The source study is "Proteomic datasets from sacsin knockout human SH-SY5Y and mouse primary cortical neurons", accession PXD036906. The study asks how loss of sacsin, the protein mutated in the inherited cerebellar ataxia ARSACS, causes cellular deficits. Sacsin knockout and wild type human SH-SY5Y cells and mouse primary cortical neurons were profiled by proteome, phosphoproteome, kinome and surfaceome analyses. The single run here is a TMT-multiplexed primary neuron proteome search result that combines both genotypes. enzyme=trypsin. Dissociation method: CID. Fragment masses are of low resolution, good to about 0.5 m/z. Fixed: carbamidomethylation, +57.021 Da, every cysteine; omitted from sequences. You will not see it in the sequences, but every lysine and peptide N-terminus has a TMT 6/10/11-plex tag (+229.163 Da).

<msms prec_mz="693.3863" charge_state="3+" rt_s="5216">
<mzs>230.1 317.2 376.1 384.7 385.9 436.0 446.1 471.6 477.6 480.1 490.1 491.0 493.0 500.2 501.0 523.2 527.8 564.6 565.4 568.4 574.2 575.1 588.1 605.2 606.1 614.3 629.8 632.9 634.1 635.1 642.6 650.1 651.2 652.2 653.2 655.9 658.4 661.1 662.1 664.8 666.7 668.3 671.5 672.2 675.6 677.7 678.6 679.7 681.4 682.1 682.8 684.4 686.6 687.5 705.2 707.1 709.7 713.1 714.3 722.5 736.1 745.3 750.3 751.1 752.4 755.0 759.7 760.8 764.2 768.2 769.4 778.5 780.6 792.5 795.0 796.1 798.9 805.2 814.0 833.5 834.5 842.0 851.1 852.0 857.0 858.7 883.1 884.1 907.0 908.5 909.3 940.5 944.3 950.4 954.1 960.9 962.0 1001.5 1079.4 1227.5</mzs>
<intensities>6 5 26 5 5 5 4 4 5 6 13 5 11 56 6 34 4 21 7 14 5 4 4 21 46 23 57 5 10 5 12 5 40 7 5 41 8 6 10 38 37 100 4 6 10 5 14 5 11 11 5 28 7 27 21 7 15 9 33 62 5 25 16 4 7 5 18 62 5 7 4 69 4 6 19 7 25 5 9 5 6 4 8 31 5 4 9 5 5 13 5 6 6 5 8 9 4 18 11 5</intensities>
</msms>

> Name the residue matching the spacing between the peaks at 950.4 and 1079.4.
The peaks are 129.0 apart, matching glutamate (E) with residue mass 129.0.

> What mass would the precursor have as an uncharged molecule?
Subtract 1.00728 from the m/z and multiply the result by 3: 2077.137 Da.

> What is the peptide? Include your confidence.
RPQSWDEVTVQFK
Reliability: 99%
Also possible: none in contention

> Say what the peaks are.
y1 at 376.1; b6^2+ at 500.2; y2 at 523.2; b7^2+ at 564.6; b8-18^2+ at 605.2; b8^2+ at 614.3; y3 at 651.2; y3 M+1 at 652.2; b9-18^2+ at 655.9; b9^2+ at 664.8; parent-18^3+ at 687.5; b10-18^2+ at 705.2; b10^2+ at 714.3; y4 at 750.3; y4 M+1 at 751.1; b11^2+ at 778.5; y5-18 at 833.5; b12^2+ at 852.0; y6 at 950.4; y7 at 1079.4; b8 at 1227.5